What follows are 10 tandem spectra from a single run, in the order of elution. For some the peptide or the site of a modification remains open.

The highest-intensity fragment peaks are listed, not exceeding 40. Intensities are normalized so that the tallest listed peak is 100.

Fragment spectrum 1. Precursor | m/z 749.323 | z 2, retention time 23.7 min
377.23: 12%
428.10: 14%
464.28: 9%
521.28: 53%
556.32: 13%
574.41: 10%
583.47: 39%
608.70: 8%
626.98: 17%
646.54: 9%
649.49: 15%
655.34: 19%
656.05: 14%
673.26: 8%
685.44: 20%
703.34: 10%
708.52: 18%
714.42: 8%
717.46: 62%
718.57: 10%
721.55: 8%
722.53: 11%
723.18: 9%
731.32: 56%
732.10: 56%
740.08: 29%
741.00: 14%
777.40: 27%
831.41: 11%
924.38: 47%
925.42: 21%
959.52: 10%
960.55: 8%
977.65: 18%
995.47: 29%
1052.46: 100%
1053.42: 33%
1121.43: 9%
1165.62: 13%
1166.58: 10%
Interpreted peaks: y3 +SDR at 377.23 | y4 +S at 464.28 | y5 +G at 521.28 | y7 +QQ at 777.40 | y8 +M(ox) at 924.38 | y9 +A at 995.47 | y10 +G at 1052.46 | y11 +L at 1165.62 | y11++ at 583.47 | y12++ +S at 626.98 | y13++ +G at 655.34 | b7 at 574.41 | b12 at 1121.43 | b7-H2O at 556.32 | b8-H2O at 703.34 | b9-H2O at 831.41 | b10-H2O at 959.52 | y8 isotope at 925.42 | y10 isotope at 1053.42 | y11 isotope at 1166.58
Possible identities:
1) GMGSLGAM(ox)QQGSSDR (confidence 99%)
Modifications: oxidation on M8
Theoretical neutral mass: 1496.6348 Da
Intensity explained: 55%
Neutral mass: 1496.631 Da

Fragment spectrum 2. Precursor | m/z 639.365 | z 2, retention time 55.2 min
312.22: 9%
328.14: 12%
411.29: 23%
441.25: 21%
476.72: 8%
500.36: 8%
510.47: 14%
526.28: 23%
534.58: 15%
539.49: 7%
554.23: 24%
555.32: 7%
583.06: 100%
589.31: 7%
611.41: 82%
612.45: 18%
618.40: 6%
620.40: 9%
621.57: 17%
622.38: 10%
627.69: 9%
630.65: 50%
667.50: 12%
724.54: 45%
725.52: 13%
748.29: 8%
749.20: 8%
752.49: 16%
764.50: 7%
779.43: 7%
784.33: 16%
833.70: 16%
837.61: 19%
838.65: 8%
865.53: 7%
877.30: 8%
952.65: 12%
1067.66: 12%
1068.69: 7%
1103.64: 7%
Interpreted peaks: y2 +HR at 312.22 | y3 +V at 411.29 | y4 +V at 510.47 | y5 +T at 611.41 | y6 +I at 724.54 | y8 +LD at 952.65 | y9 +D at 1067.66 | y9++ at 534.58 | y10++ +P at 583.06 | b5 at 554.23 | b6 +I at 667.50 | b10 at 1103.64 | precursor-H2O++ at 630.65 | b5 isotope at 555.32 | y5 isotope at 612.45 | y6 isotope at 725.52 | y9 isotope at 1068.69
Possible identities:
1) LPDLDITVVHR (confidence 95%)
Modifications: none
Theoretical neutral mass: 1276.7139 Da
Intensity explained: 63%
Neutral mass: 1276.715 Da

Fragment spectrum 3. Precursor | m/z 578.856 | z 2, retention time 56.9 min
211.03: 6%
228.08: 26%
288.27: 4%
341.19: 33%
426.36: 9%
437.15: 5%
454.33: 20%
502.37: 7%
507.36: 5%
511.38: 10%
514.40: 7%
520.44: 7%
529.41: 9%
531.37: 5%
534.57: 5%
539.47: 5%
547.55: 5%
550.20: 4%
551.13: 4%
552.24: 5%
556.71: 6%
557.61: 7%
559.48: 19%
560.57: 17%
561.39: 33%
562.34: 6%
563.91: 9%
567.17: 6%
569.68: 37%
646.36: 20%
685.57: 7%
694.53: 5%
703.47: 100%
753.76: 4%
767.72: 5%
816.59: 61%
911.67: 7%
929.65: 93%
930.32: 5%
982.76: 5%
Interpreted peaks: y2 +LR at 288.27 | y4 +TI at 502.37 | y5 +G at 559.48 | y6 +S at 646.36 | y7 +G at 703.47 | y8 +L at 816.59 | y9 +L at 929.65 | y10++ +Q at 529.41 | b2 +VQ at 228.08 | b3 +L at 341.19 | b4 +L at 454.33 | b5 +G at 511.38 | b10 at 982.76 | y7-H2O at 685.57 | y9-H2O at 911.67 | b2-NH3 at 211.03 | a4 at 426.36 | precursor-H2O++ at 569.68
Possible identities:
1) VQLLGSGTILR (confidence 99%)
Modifications: none
Theoretical neutral mass: 1155.6976 Da
Intensity explained: 75%
Neutral mass: 1155.697 Da

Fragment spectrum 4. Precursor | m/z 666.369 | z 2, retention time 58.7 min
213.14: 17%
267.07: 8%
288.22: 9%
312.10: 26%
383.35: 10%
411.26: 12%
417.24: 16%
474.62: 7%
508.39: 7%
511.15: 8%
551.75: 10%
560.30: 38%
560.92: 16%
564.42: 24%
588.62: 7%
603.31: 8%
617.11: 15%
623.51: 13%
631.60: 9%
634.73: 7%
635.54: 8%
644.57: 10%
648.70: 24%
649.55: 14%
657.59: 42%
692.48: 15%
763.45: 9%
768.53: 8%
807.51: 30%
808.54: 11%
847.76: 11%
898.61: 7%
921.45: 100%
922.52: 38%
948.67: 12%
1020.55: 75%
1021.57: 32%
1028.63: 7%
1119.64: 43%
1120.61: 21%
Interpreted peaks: y2 +LR at 288.22 | y3 +E at 417.24 | y4 +F at 564.42 | y5 +Q at 692.48 | y6 +D at 807.51 | y7 +N at 921.45 | y8 +V at 1020.55 | y8++ at 511.15 | y9 +V at 1119.64 | y9++ at 560.30 | y10++ +L at 617.11 | b2 +VL at 213.14 | b3 +V at 312.10 | b4 +V at 411.26 | b7 +NDQ at 768.53 | b5-NH3 at 508.39 | b6-NH3 at 623.51 | b8-NH3 at 898.61 | a4 at 383.35 | precursor-H2O++ at 657.59 | y6 isotope at 808.54 | y7 isotope at 922.52 | y8 isotope at 1021.57 | y9 isotope at 1120.61
Possible identities:
1) VLVVNDQFELR (confidence 99%)
Modifications: none
Theoretical neutral mass: 1330.7245 Da
Intensity explained: 79%
Neutral mass: 1330.723 Da

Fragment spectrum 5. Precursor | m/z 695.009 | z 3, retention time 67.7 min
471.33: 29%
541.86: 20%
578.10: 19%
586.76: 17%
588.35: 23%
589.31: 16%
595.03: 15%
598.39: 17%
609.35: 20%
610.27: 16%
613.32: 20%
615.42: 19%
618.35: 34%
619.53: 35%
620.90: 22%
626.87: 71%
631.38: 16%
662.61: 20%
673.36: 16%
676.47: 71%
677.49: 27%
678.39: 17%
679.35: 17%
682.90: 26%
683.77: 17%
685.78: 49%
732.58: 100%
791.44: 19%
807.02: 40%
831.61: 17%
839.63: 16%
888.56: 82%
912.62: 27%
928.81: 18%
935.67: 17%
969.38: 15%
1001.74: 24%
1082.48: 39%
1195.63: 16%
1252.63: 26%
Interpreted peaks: none made
Possible identities: no confident match
Neutral mass: 2082.005 Da

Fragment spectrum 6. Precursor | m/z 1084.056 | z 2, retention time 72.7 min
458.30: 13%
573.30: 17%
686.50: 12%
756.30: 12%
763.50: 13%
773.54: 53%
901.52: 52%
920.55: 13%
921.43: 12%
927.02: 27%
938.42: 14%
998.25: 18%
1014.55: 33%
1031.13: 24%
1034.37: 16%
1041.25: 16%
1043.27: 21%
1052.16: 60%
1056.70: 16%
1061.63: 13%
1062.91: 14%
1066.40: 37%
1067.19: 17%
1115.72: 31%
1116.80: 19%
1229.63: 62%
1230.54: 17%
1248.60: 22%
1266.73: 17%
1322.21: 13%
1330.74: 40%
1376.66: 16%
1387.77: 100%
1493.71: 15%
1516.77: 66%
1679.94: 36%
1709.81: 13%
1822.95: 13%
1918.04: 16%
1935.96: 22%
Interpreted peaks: y4 at 458.30 | y5 +D at 573.30 | y6 +L at 686.50 | y7 +S at 773.54 | y8 +Q at 901.52 | y9 +I at 1014.55 | y10 +T at 1115.72 | y11 +N at 1229.63 | y12 +T at 1330.74 | y13 +G at 1387.77 | y14 +E at 1516.77 | y15 +Y at 1679.94 | b8 at 938.42 | b11 +NTI at 1266.73 | b15 at 1709.81 | b16 +L at 1822.95 | b17 +L at 1935.96 | y7-NH3 at 756.30 | b6-NH3 at 763.50 | b8-H2O at 920.55 | b9-H2O at 1034.37 | b11-H2O at 1248.60 | b12-H2O at 1376.66 | b17-H2O at 1918.04 | y10 isotope at 1116.80 | y11 isotope at 1230.54
Possible identities:
1) INM(ox)IYEGTNTIQSLDLLGR (confidence 99%)
Modifications: oxidation on M3
Theoretical neutral mass: 2166.0991 Da
Intensity explained: 71%
Neutral mass: 2166.097 Da

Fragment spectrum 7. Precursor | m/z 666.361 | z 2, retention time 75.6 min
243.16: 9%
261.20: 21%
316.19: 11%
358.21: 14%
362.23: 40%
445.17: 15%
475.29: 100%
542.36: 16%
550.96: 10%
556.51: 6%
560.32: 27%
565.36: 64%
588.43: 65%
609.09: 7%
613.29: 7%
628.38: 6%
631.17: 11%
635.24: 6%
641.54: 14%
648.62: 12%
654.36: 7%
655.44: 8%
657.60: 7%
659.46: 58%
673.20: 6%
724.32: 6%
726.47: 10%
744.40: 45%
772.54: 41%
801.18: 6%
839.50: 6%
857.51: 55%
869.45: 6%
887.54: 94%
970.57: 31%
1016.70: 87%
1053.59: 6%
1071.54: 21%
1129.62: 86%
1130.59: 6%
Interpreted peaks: y3 +GGK at 261.20 | y4 +T at 362.23 | y5 +L at 475.29 | y6 +I at 588.43 | y7 +A at 659.46 | y8 +L at 772.54 | y9 +D at 887.54 | y10 +E at 1016.70 | y11 +L at 1129.62 | y11++ at 565.36 | y12++ +M at 631.17 | b3 +AML at 316.19 | b4 +E at 445.17 | b5 +D at 560.32 | b7 +LA at 744.40 | b8 +I at 857.51 | b9 +L at 970.57 | b10 +T at 1071.54 | y3-H2O at 243.16 | y9-H2O at 869.45 | y11-H2O++ at 556.51 | b5-H2O at 542.36 | b6-H2O at 655.44 | b7-H2O at 726.47 | b8-H2O at 839.50 | b10-H2O at 1053.59 | precursor-H2O++ at 657.60 | y11 isotope at 1130.59
Possible identities:
1) AMLEDLAILTGGK (confidence 45%)
2) AMLEDIAILTGGK (confidence 45%)
Mass alone cannot separate the I and L versions.
Neutral mass: 1330.707 Da

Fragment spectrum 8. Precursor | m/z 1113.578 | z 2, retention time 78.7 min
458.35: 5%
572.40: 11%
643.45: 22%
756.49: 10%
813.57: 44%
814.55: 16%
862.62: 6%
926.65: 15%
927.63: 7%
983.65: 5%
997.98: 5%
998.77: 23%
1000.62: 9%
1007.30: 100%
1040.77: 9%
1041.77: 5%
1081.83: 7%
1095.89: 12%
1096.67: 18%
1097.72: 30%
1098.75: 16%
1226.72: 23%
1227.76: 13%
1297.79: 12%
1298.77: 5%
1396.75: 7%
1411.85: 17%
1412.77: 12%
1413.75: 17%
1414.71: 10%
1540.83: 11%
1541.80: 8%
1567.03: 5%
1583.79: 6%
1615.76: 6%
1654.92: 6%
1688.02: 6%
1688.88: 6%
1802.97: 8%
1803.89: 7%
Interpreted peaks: y4 at 458.35 | y5 +N at 572.40 | y6 +A at 643.45 | y7 +L at 756.49 | y8 +G at 813.57 | y9 +L at 926.65 | y10 +N at 1040.77 | y11 +G at 1097.72 | y12 +E at 1226.72 | y13 +A at 1297.79 | y14 +N at 1411.85 | y15 +E at 1540.83 | y16 +F at 1688.02 | y17 +D at 1802.97 | y19++ +PI at 1007.30 | b9 at 1000.62 | b13 at 1413.75 | b15 +GL at 1583.79 | b16 +A at 1654.92 | b9-NH3 at 983.65 | b13-NH3 at 1396.75 | y8 isotope at 814.55 | y9 isotope at 927.63 | y10 isotope at 1041.77 | y11 isotope at 1098.75 | y12 isotope at 1227.76 | y13 isotope at 1298.77 | y14 isotope at 1412.77 | b13 isotope at 1414.71 | y15 isotope at 1541.80 | y16 isotope at 1688.88 | y17 isotope at 1803.89
Possible identities:
1) VNPIDFENAEGNLGLANAVLR (confidence 99%)
Modifications: none
Theoretical neutral mass: 2225.1440 Da
Intensity explained: 85%
Neutral mass: 2225.141 Da

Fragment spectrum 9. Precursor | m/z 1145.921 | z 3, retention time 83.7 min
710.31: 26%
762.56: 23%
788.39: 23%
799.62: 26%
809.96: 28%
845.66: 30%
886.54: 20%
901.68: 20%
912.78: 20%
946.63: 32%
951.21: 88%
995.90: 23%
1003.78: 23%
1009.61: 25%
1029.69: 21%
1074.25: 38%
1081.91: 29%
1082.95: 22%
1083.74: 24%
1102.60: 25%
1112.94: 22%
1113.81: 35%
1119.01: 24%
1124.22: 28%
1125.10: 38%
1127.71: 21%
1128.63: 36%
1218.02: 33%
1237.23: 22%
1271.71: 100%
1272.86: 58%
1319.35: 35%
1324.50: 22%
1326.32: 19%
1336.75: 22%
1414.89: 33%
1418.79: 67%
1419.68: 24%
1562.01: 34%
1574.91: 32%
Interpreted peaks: y7 at 799.62 | y8 +M(ox) at 946.63 | y11 +PLD at 1271.71 | y12 +M(ox) at 1418.79 | y14 +GV at 1574.91 | b7 at 762.56 | b15 at 1414.89 | b16 +F at 1562.01 | b17++ +G at 809.96 | b18++ +A at 845.66 | b22++ at 1009.61 | b27++ at 1319.35 | b21-H2O++ at 951.21 | b23-H2O++ at 1074.25 | y11 isotope at 1272.86 | y12 isotope at 1419.68
Possible identities:
1) FPIGISFPAGSGLVAFGAATGVM(ox)PLDM(ox)PESVLVR (confidence 90%)
Modifications: oxidation on M23 and oxidation on M27
Theoretical neutral mass: 3434.7618 Da
Intensity explained: 53%
Neutral mass: 3434.741 Da

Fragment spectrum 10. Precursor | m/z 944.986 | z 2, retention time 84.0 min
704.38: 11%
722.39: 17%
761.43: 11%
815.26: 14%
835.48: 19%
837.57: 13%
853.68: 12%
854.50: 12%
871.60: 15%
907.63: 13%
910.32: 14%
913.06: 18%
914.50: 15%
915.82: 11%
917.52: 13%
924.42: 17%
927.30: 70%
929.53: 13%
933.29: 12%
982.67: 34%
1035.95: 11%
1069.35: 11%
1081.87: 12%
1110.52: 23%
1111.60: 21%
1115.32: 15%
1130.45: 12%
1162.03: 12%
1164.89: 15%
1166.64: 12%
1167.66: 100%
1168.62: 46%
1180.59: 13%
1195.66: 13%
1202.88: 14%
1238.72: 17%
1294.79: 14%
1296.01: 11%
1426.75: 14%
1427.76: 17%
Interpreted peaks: y7 at 835.48 | y8 +F at 982.67 | y10 +GA at 1110.52 | y11 +G at 1167.66 | y12 +A at 1238.72 | y14 +ST at 1426.75 | b10 at 907.63 | b8-H2O at 761.43 | b7-H2O or y6-H2O at 704.38 | y6 or b7 at 722.39 | y11 isotope at 1168.62
Possible identities:
1) VSYISTAGGAFLEFLEGK (confidence 90%)
Modifications: none
Theoretical neutral mass: 1887.9618 Da
Intensity explained: 40%
Neutral mass: 1887.957 Da

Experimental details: Conditions of this sample: organism: groundwater microbial community; material: filtered groundwater biomass; setting: high-CO2 cold-water geyser groundwater; extract: SDS protein extract, in-gel tryptic digest. Protease used: trypsin. Data were collected with CID fragmentation on LTQ Orbitrap Elite. The fragment scans are low resolution (about ±0.5 m/z).